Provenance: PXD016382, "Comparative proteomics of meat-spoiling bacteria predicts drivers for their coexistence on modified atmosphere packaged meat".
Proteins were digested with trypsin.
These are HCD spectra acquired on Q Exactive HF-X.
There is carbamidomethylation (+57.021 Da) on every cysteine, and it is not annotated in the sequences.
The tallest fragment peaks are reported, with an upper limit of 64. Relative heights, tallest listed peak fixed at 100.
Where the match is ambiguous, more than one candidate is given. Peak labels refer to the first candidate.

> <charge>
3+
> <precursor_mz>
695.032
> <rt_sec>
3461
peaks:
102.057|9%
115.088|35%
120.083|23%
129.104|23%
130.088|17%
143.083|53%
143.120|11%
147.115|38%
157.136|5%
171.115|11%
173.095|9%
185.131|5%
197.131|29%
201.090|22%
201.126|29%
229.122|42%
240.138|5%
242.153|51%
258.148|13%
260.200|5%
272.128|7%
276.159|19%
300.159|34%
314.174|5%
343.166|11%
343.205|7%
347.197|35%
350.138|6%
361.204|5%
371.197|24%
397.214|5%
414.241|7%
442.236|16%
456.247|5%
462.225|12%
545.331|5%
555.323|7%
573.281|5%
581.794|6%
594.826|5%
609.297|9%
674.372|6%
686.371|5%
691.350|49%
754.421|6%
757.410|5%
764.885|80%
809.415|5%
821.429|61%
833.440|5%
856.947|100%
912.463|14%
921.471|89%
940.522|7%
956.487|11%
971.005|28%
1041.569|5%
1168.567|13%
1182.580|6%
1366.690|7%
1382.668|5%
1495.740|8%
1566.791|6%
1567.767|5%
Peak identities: [(147.115, "y1 +K"), (276.159, "y2 +E"), (347.197, "y3 +A"), (462.225, "y4 +D"), (609.297, "y5 +F"), (809.415, "y7 +IS"), (956.487, "y8 +F"), (1168.567, "y10 +PD"), (691.350, "y12++ +GR"), (764.885, "y13++ +F"), (821.429, "y14++ +L"), (856.947, "y15++ +A"), (921.471, "y16++ +E"), (971.005, "y17++ +V"), (143.083, "b2 +AA"), (242.153, "b3 +V"), (371.197, "b4 +E"), (442.236, "b5 +A"), (555.323, "b6 +L"), (129.104, "y1-H2O"), (130.088, "y1-NH3"), (258.148, "y2-H2O"), (912.463, "y16-H2O++"), (115.088, "a2"), (343.205, "a4"), (414.241, "a5"), (143.120, "int. AV-CO"), (157.136, "int. AL-CO"), (171.115, "int. AV"), (173.095, "int. EA-CO"), (185.131, "int. AL"), (201.090, "int. EA"), (201.126, "int. IS"), (229.122, "int. VE"), (300.159, "int. AVE"), (314.174, "int. EAL"), (350.138, "int. SFD"), (361.204, "int. FGR"), (102.057, "imm. E"), (120.083, "imm. F")]
Proposed peptides:
1) AAVEALFGRPDFISFDAEK (prob. 99%)
Formula: C96H143N23O29 | Share of listed intensity explained: 86% | Cleavages seen: 14 of 18 | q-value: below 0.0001 | From protein: Small ribosomal subunit protein uS4 (rpsD, A0A2R8A152) | Taxon: Carnobacterium divergens | Precursor neutral mass: 2082.074 Da | Residues whose order the peaks leave open: G8-R9, P10-D11, I13-S14